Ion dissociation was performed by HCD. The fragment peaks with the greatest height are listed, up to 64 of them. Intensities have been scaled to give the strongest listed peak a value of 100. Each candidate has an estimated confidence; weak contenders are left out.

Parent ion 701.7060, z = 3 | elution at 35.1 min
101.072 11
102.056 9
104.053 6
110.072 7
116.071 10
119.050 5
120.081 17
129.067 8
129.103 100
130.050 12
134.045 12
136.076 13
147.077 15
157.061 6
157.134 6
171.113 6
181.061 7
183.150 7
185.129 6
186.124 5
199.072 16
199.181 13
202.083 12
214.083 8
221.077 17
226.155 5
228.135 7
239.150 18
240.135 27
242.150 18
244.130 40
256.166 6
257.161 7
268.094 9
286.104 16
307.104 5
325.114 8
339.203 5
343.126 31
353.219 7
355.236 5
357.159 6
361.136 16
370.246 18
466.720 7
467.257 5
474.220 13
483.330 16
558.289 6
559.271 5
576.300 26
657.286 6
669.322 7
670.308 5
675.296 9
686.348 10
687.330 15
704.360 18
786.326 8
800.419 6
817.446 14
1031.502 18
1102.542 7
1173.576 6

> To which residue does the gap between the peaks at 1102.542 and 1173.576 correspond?
The interval measures 71.034 and matches alanine (A), residue mass 71.037.

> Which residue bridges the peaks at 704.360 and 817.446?
Peak-to-peak difference 113.086; matches leucine or isoleucine (L/I), residue mass 113.084.

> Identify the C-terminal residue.
The residue is aspartate (D).

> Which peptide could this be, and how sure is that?
[+42.0106]-SSSGLNSEKVAALIQKLNSD
Certainty: 99%

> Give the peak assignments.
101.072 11 imm. Q
102.056 9 a1
104.053 6 ?
110.072 7 ?
116.071 10 ?
119.050 5 ?
120.081 17 ?
129.067 8 ?
129.103 100 ?
130.050 12 b1
134.045 12 y1
136.076 13 ?
147.077 15 ?
157.061 6 ?
157.134 6 ?
171.113 6 ?
181.061 7 ?
183.150 7 ?
185.129 6 ?
186.124 5 ?
199.072 16 b2-H2O
199.181 13 ?
202.083 12 ?
214.083 8 ?
221.077 17 y2
226.155 5 ?
228.135 7 ?
239.150 18 ?
240.135 27 ?
242.150 18 internal VAA
244.130 40 ?
256.166 6 internal AAL
257.161 7 ?
268.094 9 ?
286.104 16 b3-H2O
307.104 5 ?
325.114 8 ?
339.203 5 ?
343.126 31 b4-H2O
353.219 7 ?
355.236 5 internal LIQ
357.159 6 ?
361.136 16 b4
370.246 18 internal IQK
466.720 7 b9^2+
467.257 5 ?
474.220 13 b5
483.330 16 internal LIQK
558.289 6 y5-H2O
559.271 5 y5-NH3
576.300 26 y5
657.286 6 b7-H2O
669.322 7 ?
670.308 5 ?
675.296 9 b7
686.348 10 y6-H2O
687.330 15 y6-NH3
704.360 18 y6
786.326 8 b8-H2O
800.419 6 y7-NH3
817.446 14 y7
1031.502 18 b10
1102.542 7 b11
1173.576 6 b12

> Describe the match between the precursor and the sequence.
Against the calculated m/z of 701.7025, the error is +5.1 ppm.